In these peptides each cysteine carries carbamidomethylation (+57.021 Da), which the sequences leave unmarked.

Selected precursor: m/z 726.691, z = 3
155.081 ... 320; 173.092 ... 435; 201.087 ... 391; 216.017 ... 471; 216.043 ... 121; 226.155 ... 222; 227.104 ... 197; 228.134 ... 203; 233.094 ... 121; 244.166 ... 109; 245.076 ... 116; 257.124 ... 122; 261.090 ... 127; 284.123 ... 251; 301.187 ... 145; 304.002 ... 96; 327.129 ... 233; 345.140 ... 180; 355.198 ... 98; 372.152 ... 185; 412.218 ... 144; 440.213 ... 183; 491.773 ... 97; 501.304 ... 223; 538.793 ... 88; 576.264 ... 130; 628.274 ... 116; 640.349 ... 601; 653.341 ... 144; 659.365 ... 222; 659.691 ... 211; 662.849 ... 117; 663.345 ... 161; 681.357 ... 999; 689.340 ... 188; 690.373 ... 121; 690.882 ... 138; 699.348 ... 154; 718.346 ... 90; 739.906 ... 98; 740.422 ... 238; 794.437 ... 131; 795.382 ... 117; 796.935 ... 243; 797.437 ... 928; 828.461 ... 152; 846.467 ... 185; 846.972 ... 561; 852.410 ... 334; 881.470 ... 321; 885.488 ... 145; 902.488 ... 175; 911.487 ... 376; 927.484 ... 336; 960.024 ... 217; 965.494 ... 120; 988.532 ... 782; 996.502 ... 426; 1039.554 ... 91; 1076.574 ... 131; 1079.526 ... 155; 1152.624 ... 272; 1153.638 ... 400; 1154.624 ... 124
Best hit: DQGPMVPEPVDQGPMVSAPVK
Confidence: fairly high, 90%
Mods: none
Calculated mass: 2177.0497 Da
Backbone bonds with an ion: 5 of 20
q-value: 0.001
Order not fixed by the main ion series: D1-V6, P7-E8, P9-Q12, P14-V16, S17-K21
Peak annotations:
  501.30 y5
  828.46 y8
  885.49 y9
  662.85 y13^2
  628.27 b6
  996.50 y10-NH3
  663.35 y13^2 isotope

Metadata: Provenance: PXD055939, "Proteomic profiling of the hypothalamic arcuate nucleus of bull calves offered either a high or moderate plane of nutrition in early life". Source organism: Bos taurus. Digested with trypsin. The measurements used Q Exactive HF as the mass spectrometer and HCD for fragmentation.